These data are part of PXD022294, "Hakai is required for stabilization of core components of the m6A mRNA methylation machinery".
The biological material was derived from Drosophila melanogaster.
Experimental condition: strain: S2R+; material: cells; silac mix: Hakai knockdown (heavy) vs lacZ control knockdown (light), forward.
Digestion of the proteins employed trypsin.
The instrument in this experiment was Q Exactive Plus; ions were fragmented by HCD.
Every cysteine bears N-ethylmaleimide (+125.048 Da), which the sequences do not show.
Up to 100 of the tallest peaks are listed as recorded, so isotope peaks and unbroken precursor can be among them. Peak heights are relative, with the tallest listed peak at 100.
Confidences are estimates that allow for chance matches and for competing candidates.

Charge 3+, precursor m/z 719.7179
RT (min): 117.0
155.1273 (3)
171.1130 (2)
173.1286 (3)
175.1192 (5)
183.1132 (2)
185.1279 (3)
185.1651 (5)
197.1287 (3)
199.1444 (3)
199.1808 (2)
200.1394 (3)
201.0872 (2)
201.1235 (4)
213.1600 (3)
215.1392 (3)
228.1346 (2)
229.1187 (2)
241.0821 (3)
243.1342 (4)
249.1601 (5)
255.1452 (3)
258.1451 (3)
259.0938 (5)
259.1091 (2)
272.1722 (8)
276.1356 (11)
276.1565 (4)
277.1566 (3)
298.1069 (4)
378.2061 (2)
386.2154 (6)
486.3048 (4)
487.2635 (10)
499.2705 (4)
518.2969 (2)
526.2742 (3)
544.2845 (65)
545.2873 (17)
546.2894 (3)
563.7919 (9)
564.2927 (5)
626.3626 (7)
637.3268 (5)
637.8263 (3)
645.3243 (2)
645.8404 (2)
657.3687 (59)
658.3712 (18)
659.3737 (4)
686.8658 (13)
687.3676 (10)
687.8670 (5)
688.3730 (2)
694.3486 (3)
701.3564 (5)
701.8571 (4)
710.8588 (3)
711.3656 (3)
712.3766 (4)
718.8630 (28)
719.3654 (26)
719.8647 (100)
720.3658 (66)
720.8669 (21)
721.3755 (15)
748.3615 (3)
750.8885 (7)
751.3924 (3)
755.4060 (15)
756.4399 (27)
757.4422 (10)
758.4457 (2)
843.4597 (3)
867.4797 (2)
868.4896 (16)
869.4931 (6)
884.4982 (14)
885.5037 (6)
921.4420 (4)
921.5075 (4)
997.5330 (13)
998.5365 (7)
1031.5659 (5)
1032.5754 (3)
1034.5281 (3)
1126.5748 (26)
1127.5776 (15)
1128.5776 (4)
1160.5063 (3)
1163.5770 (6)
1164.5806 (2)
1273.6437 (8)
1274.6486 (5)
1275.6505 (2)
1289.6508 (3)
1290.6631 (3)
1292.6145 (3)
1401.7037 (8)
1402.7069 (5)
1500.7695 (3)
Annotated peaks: 175.1192: y(1) +R, 272.1722: y(2) +P, 386.2154: y(3) +N, 487.2635: y(4) +T, 544.2845: y(5) +G, 657.3687: y(6) +L, 756.4399: y(7) +V, 884.4982: y(8) +Q, 1031.5659: y(9) +F, 1289.6508: y(11) +EE, 645.3243: y(11)^2, 626.3626: b(5), 755.4060: b(6) +E, 378.2061: b(6)^2, 868.4896: b(7) +I, 997.5330: b(8) +E, 499.2705: b(8)^2, 1126.5748: b(9) +E, 563.7919: b(9)^2, 1273.6437: b(10) +F, 637.3268: b(10)^2, 1401.7037: b(11) +Q, 701.3564: b(11)^2, 1500.7695: b(12) +V, 750.8885: b(12)^2, 255.1452: y(2)-NH3, 526.2742: y(5)-H2O, 171.1130: internal LG, 185.1651: internal VL-CO, 200.1394: internal QV-CO, 201.1235: internal DL-CO, 213.1600: internal VL, 215.1392: internal EI-CO, 228.1346: internal QV, 229.1187: internal DL, 241.0821: internal EE-H2O, 243.1342: internal EI, 259.0938: internal EE, 276.1356: internal FQ, 545.2873: y(5) M+1, 546.2894: y(5) M+2, 564.2927: b(9)^2 M+1, 637.8263: b(10)^2 M+1, 658.3712: y(6) M+1, 659.3737: y(6) M+2, 701.8571: b(11)^2 M+1, 751.3924: b(12)^2 M+1, 757.4422: y(7) M+1, 758.4457: y(7) M+2, 869.4931: b(7) M+1, 885.5037: y(8) M+1, 998.5365: b(8) M+1, 1032.5754: y(9) M+1, 1127.5776: b(9) M+1, 1128.5776: b(9) M+2, 1274.6486: b(10) M+1, 1275.6505: b(10) M+2, 1290.6631: y(11) M+1, 1402.7069: b(11) M+1
ID: LRDLQEIEEFQVLGTNPR (0.99)
Modified residues: none
Molecular formula: C94H153N27O31
Monoisotopic mass: 2156.1226 Da
Precursor error: +4.3 ppm
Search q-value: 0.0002
Observed mass: 2156.132 Da